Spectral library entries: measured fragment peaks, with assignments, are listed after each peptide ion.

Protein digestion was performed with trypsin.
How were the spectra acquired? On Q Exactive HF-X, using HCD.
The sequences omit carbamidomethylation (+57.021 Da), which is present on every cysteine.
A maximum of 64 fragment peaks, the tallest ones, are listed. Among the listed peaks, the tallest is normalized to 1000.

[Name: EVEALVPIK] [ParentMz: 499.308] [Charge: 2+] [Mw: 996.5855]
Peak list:
• 101.073 | 47
• 102.057 | 193 a1
• 110.073 | 152
• 120.083 | 142
• 127.088 | 43
• 129.104 | 216 y1-H2O
• 130.088 | 99 y1-NH3
• 136.078 | 120
• 143.120 | 47
• 147.115 | 282 y1
• 155.084 | 51
• 169.136 | 41 internal-VP-CO
• 171.115 | 48
• 183.116 | 512
• 183.152 | 125 internal-PI-CO
• 185.168 | 43
• 187.147 | 132
• 197.132 | 39 internal-VP
• 201.092 | 106
• 201.126 | 565 a2
• 211.111 | 213 b2-H2O
• 211.147 | 109 internal-PI
• 215.143 | 65
• 217.140 | 43
• 221.131 | 41
• 229.096 | 65
• 229.122 | 118 b2
• 233.168 | 61
• 235.111 | 45
• 246.185 | 130
• 251.153 | 48
• 260.201 | 62 y2
• 262.143 | 35
• 269.109 | 53
• 296.166 | 35 internal-EAL-H2O
• 314.176 | 66 internal-EAL
• 340.155 | 212 b3-H2O
• 344.125 | 112
• 357.255 | 1000 y3
• 361.213 | 55
• 367.240 | 36
• 382.196 | 206
• 411.193 | 238 b4-H2O
• 451.234 | 42
• 453.235 | 38
• 456.325 | 220 y4
• 457.208 | 36
• 475.258 | 68
• 495.283 | 88
• 524.279 | 54 b5-H2O
• 566.321 | 80
• 569.411 | 141 y5
• 572.277 | 62
• 582.280 | 81
• 589.303 | 291
• 640.449 | 212 y6
• 681.346 | 50
• 695.364 | 243
• 702.388 | 147
• 727.398 | 57
• 751.484 | 67 y7-H2O
• 769.494 | 242 y7
• 782.370 | 41
• 794.434 | 107
Assignment confidence: 99%

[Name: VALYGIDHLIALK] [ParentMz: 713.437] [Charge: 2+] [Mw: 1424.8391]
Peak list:
• 110.073 | 92 immonium H
• 115.089 | 84
• 120.083 | 284
• 129.104 | 206 y1-H2O
• 130.088 | 173 y1-NH3
• 136.078 | 337 immonium Y
• 143.120 | 357 a2
• 147.115 | 384 y1
• 157.136 | 83 internal-AL-CO
• 171.115 | 1000 b2
• 173.131 | 54
• 185.131 | 79 internal-AL
• 201.126 | 62
• 209.107 | 83
• 211.184 | 53
• 226.122 | 130
• 239.179 | 242
• 249.163 | 253 internal-LY-CO
• 260.200 | 188 y2
• 277.089 | 65
• 277.158 | 97 internal-LY
• 284.201 | 653 b3
• 294.116 | 63
• 331.239 | 308 y3
• 334.180 | 115 internal-LYG
• 405.215 | 52
• 419.271 | 112
• 444.324 | 148 y4
• 490.307 | 216 y9^2
• 536.290 | 83
• 538.766 | 60
• 550.308 | 52
• 557.409 | 84 y5
• 571.840 | 530 y10^2
• 595.310 | 73
• 628.383 | 376 y11^2
• 649.376 | 107
• 663.394 | 55
• 663.902 | 220 y12^2
• 679.357 | 130
• 694.472 | 202 y6
• 699.355 | 99
• 720.413 | 128
• 728.893 | 82
• 792.418 | 189
• 809.499 | 293 y7
• 812.442 | 116
• 833.501 | 119
• 834.494 | 52
• 869.467 | 66 b8
• 875.379 | 86
• 883.481 | 119
• 893.466 | 74
• 922.589 | 128 y8
• 979.607 | 839 y9
• 982.545 | 105 b9
• 996.563 | 173
• 1040.535 | 108
• 1095.633 | 102 b10
• 1109.637 | 67
• 1142.673 | 570 y10
• 1166.673 | 147 b11
• 1189.617 | 52
• 1255.761 | 145 y11
Assignment confidence: 99%

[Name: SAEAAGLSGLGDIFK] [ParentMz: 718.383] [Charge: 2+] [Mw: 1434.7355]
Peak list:
• 101.073 | 122
• 102.057 | 141 immonium E
• 110.073 | 147
• 120.083 | 422 immonium F
• 129.104 | 146 y1-H2O
• 131.083 | 156 a2
• 136.077 | 160
• 147.115 | 214 y1
• 159.079 | 228 b2
• 173.131 | 87
• 175.122 | 273
• 187.147 | 258
• 201.090 | 105
• 201.126 | 107
• 215.142 | 404
• 226.085 | 374
• 228.137 | 112 internal-GLG
• 233.168 | 109
• 243.138 | 95
• 244.096 | 894
• 263.106 | 106
• 288.122 | 195 b3
• 297.160 | 374
• 300.930 | 192
• 303.181 | 92
• 319.115 | 364
• 325.155 | 417
• 343.166 | 729 internal-AEAA
• 359.161 | 145 b4
• 396.229 | 88
• 415.175 | 188
• 424.226 | 180
• 432.200 | 168
• 433.210 | 94
• 434.224 | 215
• 547.309 | 279
• 579.320 | 86 y5
• 585.321 | 120
• 603.325 | 321
• 612.400 | 100
• 660.401 | 152
• 731.433 | 359
• 749.430 | 162 y7
• 790.434 | 144
• 831.438 | 88
• 836.464 | 302 y8
• 846.461 | 501
• 889.505 | 106
• 903.475 | 99
• 932.534 | 164
• 988.557 | 171 y10-H2O
• 989.521 | 116
• 993.531 | 1000
• 1006.569 | 346 y10
• 1020.564 | 120
• 1036.525 | 162
• 1059.592 | 177 y11-H2O
• 1077.610 | 200 y11
• 1092.601 | 545
• 1107.560 | 180
• 1148.646 | 97 y12
• 1187.621 | 90
• 1191.675 | 102
• 1220.658 | 105
Assignment confidence: 99%

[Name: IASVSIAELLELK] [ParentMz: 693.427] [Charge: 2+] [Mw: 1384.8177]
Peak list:
• 120.082 | 241
• 129.104 | 181 y1-H2O
• 130.088 | 145 y1-NH3
• 133.088 | 934
• 136.078 | 353
• 147.115 | 334 y1
• 155.071 | 93
• 157.136 | 615 a2
• 159.115 | 329 internal-SV-CO
• 173.131 | 85 internal-SI-CO
• 177.115 | 282
• 185.131 | 760 b2
• 187.110 | 189 internal-SV
• 187.147 | 91
• 192.104 | 110
• 197.131 | 143
• 201.125 | 80 internal-SI
• 215.142 | 370 internal-EL-CO
• 233.167 | 90
• 243.137 | 301 internal-EL
• 248.164 | 155
• 254.154 | 575 b3-H2O
• 256.133 | 86
• 258.148 | 94 internal-ASV
• 260.200 | 224 y2
• 261.162 | 115
• 272.165 | 447 b3
• 300.940 | 646
• 307.195 | 113
• 309.189 | 79
• 325.228 | 183
• 343.239 | 109 a4
• 353.223 | 222 b4-H2O
• 369.100 | 104
• 371.234 | 235 b4
• 389.246 | 113 y3
• 418.726 | 125
• 440.257 | 203 b5-H2O
• 502.329 | 125 y4
• 514.292 | 82
• 519.299 | 239
• 556.309 | 97
• 615.418 | 93 y5
• 675.396 | 121
• 682.388 | 86
• 723.385 | 82
• 744.454 | 221 y6
• 756.418 | 110
• 801.393 | 80
• 810.851 | 163
• 815.499 | 783 y7
• 853.396 | 277
• 870.462 | 88
• 902.930 | 170
• 908.447 | 105
• 928.572 | 237 y8
• 953.446 | 85
• 983.477 | 87
• 1015.619 | 1000 y9
• 1029.536 | 160
• 1114.677 | 160 y10
• 1201.722 | 602 y11
• 1202.705 | 239
• 1272.757 | 142 y12
Assignment confidence: 99%

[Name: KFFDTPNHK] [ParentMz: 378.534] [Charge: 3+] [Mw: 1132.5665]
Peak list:
• 102.057 | 93
• 110.073 | 339 immonium H
• 120.083 | 647 immonium F
• 129.104 | 1000 y1-H2O
• 130.088 | 272 y1-NH3
• 136.078 | 765
• 143.120 | 331
• 147.115 | 447 y1
• 171.115 | 108
• 173.131 | 713
• 183.079 | 92
• 183.115 | 84
• 199.110 | 81
• 200.106 | 80
• 201.127 | 267
• 203.106 | 90
• 212.106 | 72
• 215.105 | 101
• 217.100 | 75
• 231.153 | 94
• 233.132 | 95
• 235.147 | 103
• 247.170 | 95
• 248.140 | 208 y4^2
• 251.106 | 593
• 259.148 | 79 b2-NH3
• 261.127 | 87 b4-NH3^2
• 266.165 | 89 y2-H2O
• 267.152 | 181 y2-NH3
• 277.672 | 199
• 278.174 | 222
• 279.102 | 198
• 284.176 | 160 y2
• 289.661 | 71 y5-H2O^2
• 298.666 | 111 y5^2
• 300.943 | 135
• 310.180 | 94
• 327.218 | 90
• 350.217 | 145
• 351.218 | 221
• 351.720 | 324
• 398.216 | 133 y3
• 407.234 | 267
• 424.272 | 77
• 437.208 | 78
• 443.748 | 369
• 452.265 | 85
• 457.280 | 107
• 478.242 | 130 y4-NH3
• 480.263 | 142
• 493.286 | 200
• 495.274 | 378 y4
• 510.282 | 106 a4
• 521.242 | 118 b4-NH3
• 538.273 | 259 b4
• 554.338 | 310
• 555.340 | 421
• 579.332 | 76
• 605.377 | 86
• 650.367 | 117
• 700.426 | 78
• 701.432 | 142
• 702.436 | 189
• 711.351 | 97 y6
Assignment confidence: 99%